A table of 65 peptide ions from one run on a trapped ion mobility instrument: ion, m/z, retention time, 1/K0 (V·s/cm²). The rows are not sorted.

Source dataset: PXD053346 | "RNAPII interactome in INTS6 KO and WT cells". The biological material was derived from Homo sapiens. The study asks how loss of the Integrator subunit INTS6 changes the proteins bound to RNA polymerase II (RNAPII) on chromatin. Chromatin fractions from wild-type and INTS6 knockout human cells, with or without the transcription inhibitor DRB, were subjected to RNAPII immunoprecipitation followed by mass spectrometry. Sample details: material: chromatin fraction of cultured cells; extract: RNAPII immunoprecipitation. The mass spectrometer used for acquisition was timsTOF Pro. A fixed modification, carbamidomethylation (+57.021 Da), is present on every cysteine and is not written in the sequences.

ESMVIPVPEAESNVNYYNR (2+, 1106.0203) RT 30.6 min; 1/K0 = 1.181
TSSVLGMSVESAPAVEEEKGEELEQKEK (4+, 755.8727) RT 24.5 min; 1/K0 = 0.987
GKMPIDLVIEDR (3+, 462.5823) RT 28.6 min; 1/K0 = 0.726
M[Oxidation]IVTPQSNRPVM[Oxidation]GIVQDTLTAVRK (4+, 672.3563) RT 27.7 min; 1/K0 = 0.940
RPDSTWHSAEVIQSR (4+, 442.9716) RT 14.3 min; 1/K0 = 0.754
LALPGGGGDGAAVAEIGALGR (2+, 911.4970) RT 33.8 min; 1/K0 = 1.082
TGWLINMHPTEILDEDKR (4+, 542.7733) RT 31.4 min; 1/K0 = 0.827
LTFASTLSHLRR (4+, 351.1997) RT 22.5 min; 1/K0 = 0.683
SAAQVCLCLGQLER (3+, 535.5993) RT 29.2 min; 1/K0 = 0.795
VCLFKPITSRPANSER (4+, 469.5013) RT 18.1 min; 1/K0 = 0.839
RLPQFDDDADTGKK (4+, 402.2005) RT 13.2 min; 1/K0 = 0.719
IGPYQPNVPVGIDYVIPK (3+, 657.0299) RT 36.9 min; 1/K0 = 0.938
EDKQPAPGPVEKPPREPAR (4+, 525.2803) RT 9.1 min; 1/K0 = 0.815
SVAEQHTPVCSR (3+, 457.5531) RT 7.6 min; 1/K0 = 0.739
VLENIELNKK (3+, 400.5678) RT 15.8 min; 1/K0 = 0.728
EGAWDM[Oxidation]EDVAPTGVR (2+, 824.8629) RT 21.8 min; 1/K0 = 1.024
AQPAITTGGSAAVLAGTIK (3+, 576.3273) RT 27.7 min; 1/K0 = 0.893
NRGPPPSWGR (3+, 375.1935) RT 10.2 min; 1/K0 = 0.705
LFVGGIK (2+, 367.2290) RT 19.8 min; 1/K0 = 0.717
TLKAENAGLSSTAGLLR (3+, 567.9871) RT 22.4 min; 1/K0 = 0.901
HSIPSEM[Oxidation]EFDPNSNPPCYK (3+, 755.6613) RT 18.5 min; 1/K0 = 0.882
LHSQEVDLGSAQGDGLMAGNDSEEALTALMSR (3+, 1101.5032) RT 36.7 min; 1/K0 = 1.044
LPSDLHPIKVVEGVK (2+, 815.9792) RT 21.6 min; 1/K0 = 1.078
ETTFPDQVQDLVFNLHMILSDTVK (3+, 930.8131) RT 42.9 min; 1/K0 = 1.031
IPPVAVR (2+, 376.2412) RT 15.3 min; 1/K0 = 0.743
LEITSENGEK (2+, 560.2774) RT 12.1 min; 1/K0 = 0.839
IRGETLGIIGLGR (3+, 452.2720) RT 26.9 min; 1/K0 = 0.774
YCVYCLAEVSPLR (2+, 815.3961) RT 33.3 min; 1/K0 = 1.052
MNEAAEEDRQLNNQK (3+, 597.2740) RT 9.3 min; 1/K0 = 0.794
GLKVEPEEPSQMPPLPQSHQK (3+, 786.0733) RT 19.7 min; 1/K0 = 0.909
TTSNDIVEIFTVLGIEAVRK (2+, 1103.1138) RT 42.8 min; 1/K0 = 1.346
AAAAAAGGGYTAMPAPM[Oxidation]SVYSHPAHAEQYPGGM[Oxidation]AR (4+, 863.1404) RT 19.2 min; 1/K0 = 0.988
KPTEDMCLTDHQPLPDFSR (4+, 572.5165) RT 23.5 min; 1/K0 = 0.815
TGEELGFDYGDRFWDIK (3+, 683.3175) RT 34.8 min; 1/K0 = 0.827
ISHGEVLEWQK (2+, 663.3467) RT 17.8 min; 1/K0 = 0.924
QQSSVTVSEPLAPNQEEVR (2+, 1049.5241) RT 20.6 min; 1/K0 = 1.161
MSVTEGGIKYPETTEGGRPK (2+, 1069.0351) RT 15.9 min; 1/K0 = 1.112
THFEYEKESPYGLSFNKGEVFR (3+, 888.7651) RT 24.5 min; 1/K0 = 0.975
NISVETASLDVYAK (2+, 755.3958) RT 27.3 min; 1/K0 = 0.991
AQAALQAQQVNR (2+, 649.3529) RT 11.0 min; 1/K0 = 0.910
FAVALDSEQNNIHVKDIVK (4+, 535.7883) RT 24.7 min; 1/K0 = 0.824
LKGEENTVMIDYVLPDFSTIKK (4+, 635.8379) RT 34.8 min; 1/K0 = 0.879
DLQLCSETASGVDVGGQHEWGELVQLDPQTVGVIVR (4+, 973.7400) RT 42.0 min; 1/K0 = 1.097
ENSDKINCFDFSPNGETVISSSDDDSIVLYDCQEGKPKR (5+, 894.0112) RT 29.7 min; 1/K0 = 0.987
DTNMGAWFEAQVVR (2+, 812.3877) RT 37.3 min; 1/K0 = 1.039
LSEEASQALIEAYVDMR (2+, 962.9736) RT 39.4 min; 1/K0 = 1.128
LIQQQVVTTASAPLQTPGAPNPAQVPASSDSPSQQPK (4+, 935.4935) RT 27.8 min; 1/K0 = 1.031
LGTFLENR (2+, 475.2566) RT 20.7 min; 1/K0 = 0.804
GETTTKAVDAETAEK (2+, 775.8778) RT 8.1 min; 1/K0 = 0.981
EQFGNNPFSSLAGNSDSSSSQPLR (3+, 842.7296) RT 31.0 min; 1/K0 = 1.025
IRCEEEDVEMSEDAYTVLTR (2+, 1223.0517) RT 29.4 min; 1/K0 = 1.279
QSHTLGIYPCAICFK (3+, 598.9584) RT 28.5 min; 1/K0 = 0.825
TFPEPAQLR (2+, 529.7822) RT 21.3 min; 1/K0 = 0.828
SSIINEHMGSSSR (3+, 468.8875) RT 12.6 min; 1/K0 = 0.809
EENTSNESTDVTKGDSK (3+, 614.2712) RT 6.2 min; 1/K0 = 0.860
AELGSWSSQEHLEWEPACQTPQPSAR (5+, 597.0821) RT 29.9 min; 1/K0 = 0.885
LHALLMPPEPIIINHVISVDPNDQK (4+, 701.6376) RT 36.9 min; 1/K0 = 0.930
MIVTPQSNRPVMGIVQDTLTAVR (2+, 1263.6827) RT 36.0 min; 1/K0 = 1.320
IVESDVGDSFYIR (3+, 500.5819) RT 27.4 min; 1/K0 = 0.818
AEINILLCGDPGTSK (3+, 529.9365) RT 30.1 min; 1/K0 = 0.792
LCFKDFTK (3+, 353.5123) RT 21.3 min; 1/K0 = 0.713
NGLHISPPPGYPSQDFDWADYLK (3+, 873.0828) RT 38.7 min; 1/K0 = 0.973
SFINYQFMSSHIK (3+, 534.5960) RT 28.7 min; 1/K0 = 0.813
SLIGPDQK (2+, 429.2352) RT 13.1 min; 1/K0 = 0.752
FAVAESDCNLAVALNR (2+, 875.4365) RT 29.2 min; 1/K0 = 1.071